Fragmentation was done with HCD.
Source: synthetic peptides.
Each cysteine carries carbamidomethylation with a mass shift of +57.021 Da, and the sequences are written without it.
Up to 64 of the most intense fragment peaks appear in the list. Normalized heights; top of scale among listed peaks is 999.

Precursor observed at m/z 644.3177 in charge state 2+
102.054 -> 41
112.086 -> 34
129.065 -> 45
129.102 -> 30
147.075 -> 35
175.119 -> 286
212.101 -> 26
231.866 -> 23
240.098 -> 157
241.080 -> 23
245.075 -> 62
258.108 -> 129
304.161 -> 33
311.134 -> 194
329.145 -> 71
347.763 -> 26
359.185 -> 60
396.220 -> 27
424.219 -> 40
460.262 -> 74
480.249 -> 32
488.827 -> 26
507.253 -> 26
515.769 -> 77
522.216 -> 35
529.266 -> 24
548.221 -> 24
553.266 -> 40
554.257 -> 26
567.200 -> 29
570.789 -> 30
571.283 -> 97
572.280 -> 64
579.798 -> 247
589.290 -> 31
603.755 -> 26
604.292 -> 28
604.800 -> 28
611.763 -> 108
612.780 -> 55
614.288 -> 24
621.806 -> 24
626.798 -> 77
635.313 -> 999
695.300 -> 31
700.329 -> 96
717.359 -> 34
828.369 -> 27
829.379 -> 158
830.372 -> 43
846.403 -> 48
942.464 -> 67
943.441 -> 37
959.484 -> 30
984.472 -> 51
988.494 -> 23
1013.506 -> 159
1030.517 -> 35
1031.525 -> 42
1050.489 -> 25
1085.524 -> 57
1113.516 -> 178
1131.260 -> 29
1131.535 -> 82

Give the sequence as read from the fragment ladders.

For the precursor at m/z 644.3177 in charge state 2+, the neutral mass is 1286.621 Da.

y series | from C-terminus | start H2O + H+ (19.018):
y1 175.119: +156.101 = R
y2 304.161: +129.042 = E
y3 460.262: +156.101 = R
y5 717.359: +257.097 = a gap consistent with A + W, or C(+57.02) + P, or E + Q
y6 846.403: +129.044 = E
y7 959.484: +113.081 = L/I
y8 1030.517: +71.033 = A
Step from the final y ion to the whole peptide (MH+): 257.11 = a gap consistent with A + W, or E + Q

b series (read from the N-terminus; start 1.007, a proton):
b2 258.108: +257.101 = a gap consistent with A + W, or C(+57.02) + P, or E + Q
b3 329.145: +71.037 = A
b? 828.369: +499.224 = a gap of unknown composition
b? 984.472: +156.103 = R
b? 1113.516: +129.044 = E
Subtract the last b ion from the whole peptide (MH+, less water): 156.10 = R

From these steps alone: [257.101]ALE[257.097]RER. Any L could be I.

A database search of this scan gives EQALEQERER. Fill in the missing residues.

257.101 = EQ (calculated 257.101)
257.097 = QE (calculated 257.101)
Total: 1286.621 Da calculated, 1286.621 Da from the precursor.

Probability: 0.99
Fragment assignments: a1 = 102.054; imm R-NH3 = 112.086; y1 = 175.119; b2-H2O = 240.098; b2-NH3 = 241.080; b2 = 258.108; y2 = 304.161; b3-H2O = 311.134; b3 = 329.145; y5^2+ = 359.185; b4-H2O = 424.219; y3 = 460.262; y7^2+ = 480.249; y8-NH3^2+ = 507.253; y8^2+ = 515.769; b5-H2O = 553.266; y9-H2O^2+ = 570.789; y4-NH3 = 572.280; y9^2+ = 579.798; parent-H2O^2+ = 635.313; y5-NH3 = 700.329; y5 = 717.359; b7 = 828.369; y6-NH3 = 829.379; y6 = 846.403; y7-NH3 = 942.464; y7 = 959.484; b8 = 984.472; y8-NH3 = 1013.506; y8 = 1030.517; y8 M+1 = 1031.525; a9 = 1085.524; b9 = 1113.516